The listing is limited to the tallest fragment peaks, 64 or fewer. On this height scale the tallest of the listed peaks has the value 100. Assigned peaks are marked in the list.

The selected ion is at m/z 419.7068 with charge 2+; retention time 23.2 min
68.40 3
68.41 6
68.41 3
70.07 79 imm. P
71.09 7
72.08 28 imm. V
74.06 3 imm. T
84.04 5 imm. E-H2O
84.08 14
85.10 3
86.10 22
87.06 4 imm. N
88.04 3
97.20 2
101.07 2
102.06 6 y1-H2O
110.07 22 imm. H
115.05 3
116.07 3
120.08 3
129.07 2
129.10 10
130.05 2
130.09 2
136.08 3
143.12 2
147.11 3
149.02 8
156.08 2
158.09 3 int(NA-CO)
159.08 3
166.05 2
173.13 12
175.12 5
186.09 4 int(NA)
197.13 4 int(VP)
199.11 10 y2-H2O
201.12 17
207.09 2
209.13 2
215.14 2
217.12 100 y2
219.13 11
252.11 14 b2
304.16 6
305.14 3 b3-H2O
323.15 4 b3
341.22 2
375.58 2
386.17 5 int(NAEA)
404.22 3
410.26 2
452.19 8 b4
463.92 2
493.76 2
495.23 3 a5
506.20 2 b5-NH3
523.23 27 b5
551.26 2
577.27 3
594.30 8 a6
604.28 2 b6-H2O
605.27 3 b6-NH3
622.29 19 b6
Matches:
1. HNAEAVPT (95%)
From protein: Nuclear anchorage protein 1 (anc-1, Q9N4M4)
Termini: one end was not made by the enzyme

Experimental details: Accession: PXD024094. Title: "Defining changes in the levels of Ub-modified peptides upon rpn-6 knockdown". Sampled organism(s): Caenorhabditis elegans. Recorded for this sample: material: whole worms; genotype: wild type; time: day 5 of adulthood; extract: diGly (K-ε-GG) peptide enrichment; treatment: vector RNAi (control). The digest was prepared with trypsin. Precursors were fragmented using HCD; instrument: Q Exactive HF.